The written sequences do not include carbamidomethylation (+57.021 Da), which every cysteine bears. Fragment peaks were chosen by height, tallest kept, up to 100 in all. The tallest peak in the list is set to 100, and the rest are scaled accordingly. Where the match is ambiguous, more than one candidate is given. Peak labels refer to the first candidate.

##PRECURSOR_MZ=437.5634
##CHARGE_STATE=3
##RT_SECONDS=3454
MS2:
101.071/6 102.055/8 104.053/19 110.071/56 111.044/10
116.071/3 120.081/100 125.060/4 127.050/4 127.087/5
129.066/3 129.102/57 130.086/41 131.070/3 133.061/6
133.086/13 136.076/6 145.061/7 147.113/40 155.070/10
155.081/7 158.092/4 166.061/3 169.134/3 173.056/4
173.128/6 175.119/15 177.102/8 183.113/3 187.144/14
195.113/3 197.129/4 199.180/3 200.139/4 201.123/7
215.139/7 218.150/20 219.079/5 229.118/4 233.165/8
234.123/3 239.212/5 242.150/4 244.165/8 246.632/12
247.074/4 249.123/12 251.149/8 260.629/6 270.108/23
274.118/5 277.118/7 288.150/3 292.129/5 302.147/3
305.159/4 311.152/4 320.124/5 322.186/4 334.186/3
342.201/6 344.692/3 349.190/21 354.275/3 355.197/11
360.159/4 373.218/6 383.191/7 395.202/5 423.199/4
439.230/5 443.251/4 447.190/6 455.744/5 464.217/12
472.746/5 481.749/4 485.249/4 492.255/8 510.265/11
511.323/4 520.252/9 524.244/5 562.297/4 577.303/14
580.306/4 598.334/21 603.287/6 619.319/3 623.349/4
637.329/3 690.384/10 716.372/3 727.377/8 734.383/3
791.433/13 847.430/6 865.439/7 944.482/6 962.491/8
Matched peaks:
- y1+ +K, 147.113
- y2+ +A, 218.150
- y3+ +M, 349.190
- y4+ +D, 464.217
- y5+ +L, 577.303
- y6+ +L, 690.384
- y7+ +T, 791.433
- b2+ +PG, 155.081
- b3+ +D, 270.108
- b4+ +L, 383.191
- b5+ +H, 520.252
- b5++, 260.629
- b6++ +T, 311.152
- b7+ +L, 734.383
- b9+ +LD, 962.491
- b9++, 481.749
- y1-H2O+, 129.102
- y1-NH3+, 130.086
- y2-H2O+, 200.139
- y2-NH3+, 201.123
- y4-NH3+, 447.190
- y8-H2O++, 455.744
- b6-H2O+, 603.287
- b6-H2O++, 302.147
- b7-H2O+, 716.372
- b9-H2O+, 944.482
- b9-H2O++, 472.746
- a2+, 127.087
- a4+, 355.197
- a5+, 492.255
- int LLD, 342.201
- int LDM, 360.159
- int GDLH, 423.199
- int TLLD, 443.251
- imm M, 104.053
- imm H, 110.071
Interpretation: PGDLHTLLDMAK
Estimated probability: 0.99
Mods: none
Calculated mass: 1309.6700 Da
Taxon: Mus musculus

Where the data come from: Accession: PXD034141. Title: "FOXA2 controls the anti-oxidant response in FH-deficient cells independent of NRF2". Sample from Mus musculus. Proteolytic enzyme: trypsin. Instrument and fragmentation method: Q Exactive HF, HCD.